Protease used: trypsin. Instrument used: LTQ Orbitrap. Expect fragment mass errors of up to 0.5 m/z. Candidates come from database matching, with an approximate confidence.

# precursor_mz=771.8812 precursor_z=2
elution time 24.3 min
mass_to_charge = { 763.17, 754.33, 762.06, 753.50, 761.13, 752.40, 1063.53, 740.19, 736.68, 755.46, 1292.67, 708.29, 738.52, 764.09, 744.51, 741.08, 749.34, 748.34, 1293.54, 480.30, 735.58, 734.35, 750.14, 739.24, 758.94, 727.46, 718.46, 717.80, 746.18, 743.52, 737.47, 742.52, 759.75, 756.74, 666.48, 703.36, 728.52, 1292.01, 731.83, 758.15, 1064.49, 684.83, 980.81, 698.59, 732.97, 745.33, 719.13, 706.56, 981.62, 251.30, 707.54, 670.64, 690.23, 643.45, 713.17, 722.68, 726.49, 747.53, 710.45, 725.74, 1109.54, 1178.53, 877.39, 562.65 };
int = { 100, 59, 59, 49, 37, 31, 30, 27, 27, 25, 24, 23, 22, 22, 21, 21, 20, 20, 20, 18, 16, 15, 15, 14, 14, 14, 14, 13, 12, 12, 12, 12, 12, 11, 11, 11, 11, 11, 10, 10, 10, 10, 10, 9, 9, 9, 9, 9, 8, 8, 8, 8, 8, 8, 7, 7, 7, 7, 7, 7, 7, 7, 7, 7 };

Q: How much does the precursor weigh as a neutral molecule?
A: 1541.748 Da [(m/z − 1.00728) × 2].

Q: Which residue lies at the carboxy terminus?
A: Lysine, i.e. K.

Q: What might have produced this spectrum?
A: HINDWVSEKTEGK [99%]

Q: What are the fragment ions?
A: b2 251.30 | b4 480.30 | y5 562.65 | b5 666.48 | y12++ 703.36 | b6-H2O 747.53 | b6-NH3 748.34 | precursor-H2O++ 763.17 | y8 877.39 | y9 1063.53 | y9 M+1 1064.49 | b9 1109.54 | y10 1178.53 | y11 1292.67 | y11 M+1 1293.54